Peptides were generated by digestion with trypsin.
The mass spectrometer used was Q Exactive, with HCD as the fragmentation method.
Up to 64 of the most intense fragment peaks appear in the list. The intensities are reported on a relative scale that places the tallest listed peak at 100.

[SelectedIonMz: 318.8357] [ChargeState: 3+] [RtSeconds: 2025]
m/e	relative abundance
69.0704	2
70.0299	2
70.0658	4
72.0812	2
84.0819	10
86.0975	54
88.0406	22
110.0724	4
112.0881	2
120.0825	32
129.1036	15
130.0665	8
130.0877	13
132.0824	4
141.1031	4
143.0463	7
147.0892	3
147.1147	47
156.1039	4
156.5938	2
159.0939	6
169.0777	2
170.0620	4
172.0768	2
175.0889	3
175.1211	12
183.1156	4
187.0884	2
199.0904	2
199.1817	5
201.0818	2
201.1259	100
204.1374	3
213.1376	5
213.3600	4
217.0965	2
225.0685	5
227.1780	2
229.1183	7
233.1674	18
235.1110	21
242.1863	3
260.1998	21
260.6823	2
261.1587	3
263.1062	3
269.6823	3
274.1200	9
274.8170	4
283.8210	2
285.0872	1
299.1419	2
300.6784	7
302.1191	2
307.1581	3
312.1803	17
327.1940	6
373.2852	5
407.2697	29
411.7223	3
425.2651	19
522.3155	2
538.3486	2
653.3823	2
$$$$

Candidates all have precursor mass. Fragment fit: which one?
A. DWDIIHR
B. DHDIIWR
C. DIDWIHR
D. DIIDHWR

DWDIIHR, option A.

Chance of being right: 95%
Fragment ions: 86.0975 -> Imm-L/I; 88.0406 -> a1; 110.0724 -> Imm-H; 112.0881 -> Imm-R-NH3; 156.5938 -> y2(2+); 159.0939 -> Imm-W; 175.1211 -> y1; 213.1376 -> y3(2+); 261.1587 -> y4-NH3(2+); 269.6823 -> y4(2+); 274.1200 -> a2; 302.1191 -> b2; 312.1803 -> y2; 327.1940 -> y5(2+); 411.7223 -> y6-NH3(2+); 425.2651 -> y3; 538.3486 -> y4; 653.3823 -> y5